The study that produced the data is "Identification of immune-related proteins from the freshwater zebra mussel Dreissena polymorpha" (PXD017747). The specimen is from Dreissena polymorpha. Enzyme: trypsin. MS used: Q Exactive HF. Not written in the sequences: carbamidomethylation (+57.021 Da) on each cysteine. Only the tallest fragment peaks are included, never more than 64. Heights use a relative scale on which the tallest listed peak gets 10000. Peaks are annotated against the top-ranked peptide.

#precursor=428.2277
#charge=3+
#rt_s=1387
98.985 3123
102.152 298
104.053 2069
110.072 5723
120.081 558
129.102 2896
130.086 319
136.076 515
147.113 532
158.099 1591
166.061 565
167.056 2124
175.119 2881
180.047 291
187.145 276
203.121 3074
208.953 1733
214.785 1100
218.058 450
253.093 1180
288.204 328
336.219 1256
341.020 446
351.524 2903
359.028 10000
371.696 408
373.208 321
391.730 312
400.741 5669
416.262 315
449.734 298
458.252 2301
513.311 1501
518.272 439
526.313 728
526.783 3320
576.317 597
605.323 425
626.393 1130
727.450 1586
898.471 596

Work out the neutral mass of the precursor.
The neutral mass is 1281.661 Da, from (m/z − 1.00728) × 3.

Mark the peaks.
175.119 y1+ | 288.204 y2+ | 416.262 y3+ | 336.219 y5++ | 400.741 y6++ | 458.252 y7++ | 526.783 y8++ | 351.524 y8+++ | 576.317 y9++ | 898.471 y7-NH3+ | 518.272 y8-NH3++ | 203.121 a2+ | 253.093 HD internal | 104.053 immonium M | 110.072 immonium H

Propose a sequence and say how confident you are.
MVHDERVQLR (0.99)